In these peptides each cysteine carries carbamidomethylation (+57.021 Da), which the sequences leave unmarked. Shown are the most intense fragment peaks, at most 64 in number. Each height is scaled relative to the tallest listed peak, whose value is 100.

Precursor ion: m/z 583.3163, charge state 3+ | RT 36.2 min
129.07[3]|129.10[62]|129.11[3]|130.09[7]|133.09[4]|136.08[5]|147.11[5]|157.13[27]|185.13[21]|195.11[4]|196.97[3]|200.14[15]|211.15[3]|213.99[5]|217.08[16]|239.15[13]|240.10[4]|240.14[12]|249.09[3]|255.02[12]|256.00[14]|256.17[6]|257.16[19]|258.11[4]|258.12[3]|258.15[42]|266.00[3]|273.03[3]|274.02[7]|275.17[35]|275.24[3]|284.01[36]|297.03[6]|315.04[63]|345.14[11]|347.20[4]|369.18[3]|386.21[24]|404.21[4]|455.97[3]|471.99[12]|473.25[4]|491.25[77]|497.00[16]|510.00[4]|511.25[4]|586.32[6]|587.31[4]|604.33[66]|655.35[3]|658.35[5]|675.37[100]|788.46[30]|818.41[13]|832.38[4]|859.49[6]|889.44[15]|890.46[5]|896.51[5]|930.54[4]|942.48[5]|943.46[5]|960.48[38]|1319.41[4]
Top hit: AKLQM(ox)TEAALALSEQK - firm, 99%
Modifications: oxidation on M5 | Monoisotopic mass: 1746.9186 Da | Error: +4.8 ppm | Share of listed intensity explained: 71% | Protein: Leucine-rich repeat-containing protein 45 (LRRC45, Q96CN5) | Residues: 303-318 | Species: Homo sapiens | Measured neutral mass: 1746.927 Da
Explained peaks: y1-H2O 129.10 | y1-NH3 130.09 | y1 147.11 | int(AL-CO) 157.13 | int(AL) 185.13 | b2 200.14 | int(SE) 217.08 | int(EQ-H2O) 240.10 | int(M(ox)T) 249.09 | int(AAL) 256.17 | y2-H2O 257.16 | int(EQ) 258.11 | y2-NH3 258.15 | y2 275.17 | int(SEQ) 345.14 | y3-H2O 386.21 | y3 404.21 | y4 491.25 | y5-H2O 586.32 | y5-NH3 587.31 | y5 604.33 | y6-NH3 658.35 | y6 675.37 | y7 788.46 | b7 818.41 | y8 859.49 | b8 889.44 | y9 930.54 | b9-H2O 942.48 | b9-NH3 943.46 | b9 960.48

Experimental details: The sample analysed here came from Homo sapiens. The protease used was trypsin. The peptide ions were fragmented by HCD.